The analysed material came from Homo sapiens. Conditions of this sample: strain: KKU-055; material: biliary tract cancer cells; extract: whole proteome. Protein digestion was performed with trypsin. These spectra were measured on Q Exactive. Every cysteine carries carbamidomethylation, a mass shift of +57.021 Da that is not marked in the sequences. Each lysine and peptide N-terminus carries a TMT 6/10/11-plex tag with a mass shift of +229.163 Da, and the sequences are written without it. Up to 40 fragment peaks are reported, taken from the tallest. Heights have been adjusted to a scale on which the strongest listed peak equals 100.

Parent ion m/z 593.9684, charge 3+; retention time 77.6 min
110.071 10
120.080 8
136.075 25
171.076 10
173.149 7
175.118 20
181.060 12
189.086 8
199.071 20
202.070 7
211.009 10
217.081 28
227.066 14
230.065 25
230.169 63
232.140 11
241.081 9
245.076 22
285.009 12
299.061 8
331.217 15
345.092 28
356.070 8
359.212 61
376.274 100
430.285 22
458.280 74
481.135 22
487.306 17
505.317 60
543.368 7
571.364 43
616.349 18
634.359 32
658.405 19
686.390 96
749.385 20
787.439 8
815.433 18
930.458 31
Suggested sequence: EVLDEDTDEEK
Confidence: 0.99
Could also be: none found
Share of listed intensity explained: 76% | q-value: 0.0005 | Organism: Homo sapiens | Order not shown by the fragments: none
Ion assignments: 189.086 -> int. DT-CO, 199.071 -> int. DT-H2O, 217.081 -> int. DT, 227.066 -> int. DE-H2O, 230.169 -> whole tag, 245.076 -> int. DE, 331.217 -> a1, 359.212 -> b1, 376.274 -> y1, 430.285 -> a2, 458.280 -> b2, 487.306 -> y2-H2O, 505.317 -> y2, 543.368 -> a3, 571.364 -> b3, 616.349 -> y3-H2O, 634.359 -> y3, 686.390 -> b4, 749.385 -> y4, 787.439 -> a5, 815.433 -> b5, 930.458 -> b6